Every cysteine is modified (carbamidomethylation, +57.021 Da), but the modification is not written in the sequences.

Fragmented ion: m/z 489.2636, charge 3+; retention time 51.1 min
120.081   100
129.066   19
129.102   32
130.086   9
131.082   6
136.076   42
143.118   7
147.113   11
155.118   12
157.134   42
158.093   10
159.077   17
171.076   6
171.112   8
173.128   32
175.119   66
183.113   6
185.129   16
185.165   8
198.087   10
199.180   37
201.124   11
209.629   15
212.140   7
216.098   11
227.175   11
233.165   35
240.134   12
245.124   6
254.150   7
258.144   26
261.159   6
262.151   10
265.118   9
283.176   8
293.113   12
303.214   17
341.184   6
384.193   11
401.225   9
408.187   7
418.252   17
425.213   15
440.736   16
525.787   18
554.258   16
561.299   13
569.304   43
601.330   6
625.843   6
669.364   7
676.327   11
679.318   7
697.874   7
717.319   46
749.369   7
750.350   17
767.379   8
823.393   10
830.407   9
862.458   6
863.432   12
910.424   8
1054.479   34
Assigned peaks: 129.07 b2, 136.08 Y immonium, 158.09 y1-17, 175.12 y1, 198.09 b3-18, 209.63 y3(2+), 216.10 b3, 240.13 internal-GSL-18, 258.14 internal-GSL, 384.19 y6(2+), 401.23 y3-17, 418.25 y3, 440.74 y7(2+), 525.79 y9(2+), 569.30 y10(2+), 625.84 y11(2+), 669.36 y12(2+), 679.32 y5-17, 697.87 y13(2+), 749.37 y6-18, 750.35 y6-17, 767.38 y6, 862.46 y7-18, 863.43 y7-17
Matches: {"AGSLSAVIAYDSRR": "99%"}
Mass error: +0.3 ppm; Share of listed intensity explained: 37%; Bonds covered: 9 of 13; Source protein: Phosphohexose mutase family protein (TDE_1998, Q73L67); Protein positions: 90-103; Taxon: Treponema denticola; Precursor neutral mass: 1464.769 Da; Stretches of unproven order: A6-V7, A9-D11, S12-R13

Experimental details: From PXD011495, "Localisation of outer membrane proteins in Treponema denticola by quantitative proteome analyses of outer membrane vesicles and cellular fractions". Sample organism: Treponema denticola ATCC 35405. The sample: strain: ATCC 35405. Protease used: trypsin. Note that the instrument was Q Exactive.